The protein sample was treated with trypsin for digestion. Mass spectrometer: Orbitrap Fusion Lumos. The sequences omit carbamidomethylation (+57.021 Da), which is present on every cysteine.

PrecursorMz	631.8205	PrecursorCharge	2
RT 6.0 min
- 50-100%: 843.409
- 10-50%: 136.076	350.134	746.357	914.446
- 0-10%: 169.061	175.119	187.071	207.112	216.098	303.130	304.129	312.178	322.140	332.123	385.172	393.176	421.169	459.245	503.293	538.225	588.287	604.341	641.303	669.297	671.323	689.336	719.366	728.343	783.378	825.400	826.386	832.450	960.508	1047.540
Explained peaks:
832.450,y7
719.366,y6
175.119,y1
1047.540,y9
216.098,b2
604.341,y5
960.508,y8
303.130,b3
503.293,y4
Candidate: TNSQLDTSIQR [0.90]
Elemental formula: C50H87N17O21
Precursor mass error: +0.2 ppm
Backbone bonds with an ion: 7 of 10
Order taken from the database: T1-N2, S8-Q10